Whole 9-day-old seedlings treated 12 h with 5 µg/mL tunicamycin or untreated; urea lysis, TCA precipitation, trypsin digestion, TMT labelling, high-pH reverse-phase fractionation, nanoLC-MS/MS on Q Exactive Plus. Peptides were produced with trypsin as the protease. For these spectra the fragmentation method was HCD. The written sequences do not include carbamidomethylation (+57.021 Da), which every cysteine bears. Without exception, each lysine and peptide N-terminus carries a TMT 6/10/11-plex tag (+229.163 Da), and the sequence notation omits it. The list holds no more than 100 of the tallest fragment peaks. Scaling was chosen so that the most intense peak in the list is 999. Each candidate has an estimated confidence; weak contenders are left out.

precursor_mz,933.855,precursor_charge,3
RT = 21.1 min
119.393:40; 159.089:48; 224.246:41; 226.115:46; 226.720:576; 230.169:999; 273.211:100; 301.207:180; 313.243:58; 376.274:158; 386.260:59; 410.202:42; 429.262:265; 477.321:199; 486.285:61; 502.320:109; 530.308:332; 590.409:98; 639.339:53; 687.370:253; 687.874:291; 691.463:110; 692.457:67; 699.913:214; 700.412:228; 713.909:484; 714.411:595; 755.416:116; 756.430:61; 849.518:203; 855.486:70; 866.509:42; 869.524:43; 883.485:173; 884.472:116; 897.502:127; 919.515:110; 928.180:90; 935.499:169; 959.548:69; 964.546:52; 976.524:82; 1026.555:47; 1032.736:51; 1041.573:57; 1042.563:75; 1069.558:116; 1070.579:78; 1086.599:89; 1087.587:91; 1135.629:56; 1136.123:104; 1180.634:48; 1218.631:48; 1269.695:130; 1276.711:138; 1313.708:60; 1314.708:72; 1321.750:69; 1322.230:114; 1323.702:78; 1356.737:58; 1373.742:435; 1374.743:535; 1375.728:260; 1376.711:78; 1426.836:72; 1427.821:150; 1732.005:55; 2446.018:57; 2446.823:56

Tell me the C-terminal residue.
K, that is, lysine.

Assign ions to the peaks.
[(376.274, "y_1 +K"), (477.321, "y_2 +T"), (590.409, "y_3 +L"), (691.463, "y_4 +T"), (849.518, "y_6 +SA"), (964.546, "y_7 +D"), (1276.711, "y_10 +PSQ"), (1373.742, "y_11 +P"), (687.370, "y_11++"), (1135.629, "y_16++"), (301.207, "b_1 +A"), (429.262, "b_2 +Q"), (530.308, "b_3 +T"), (755.416, "b_5 +PQ"), (883.485, "b_6 +Q"), (1069.558, "b_7 +W"), (1426.836, "b_8 +K"), (713.909, "b_8++"), (1356.737, "y_11-NH3"), (273.211, "a_1"), (502.320, "a_3"), (855.486, "a_6"), (1041.573, "a_7"), (928.180, "precursor-NH3+++"), (226.115, "PQ internal"), (410.202, "PPSQ internal"), (897.502, "PQQWK internal"), (159.089, "imm(W)"), (230.169, "whole tag"), (687.874, "y_11++ M+1"), (692.457, "y_4 M+1"), (714.411, "b_8++ M+1"), (756.430, "b_5 M+1"), (1136.123, "y_16++ M+1"), (1374.743, "y_11 M+1"), (1375.728, "y_11 M+2"), (1376.711, "y_11 M+3")]

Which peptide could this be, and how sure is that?
AQTPQQWKPPSQDSATLTK - confident, 99%

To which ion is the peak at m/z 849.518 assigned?
m/z 849.518, ion y_6, the last 6 residues (SATLTK), charge 1+.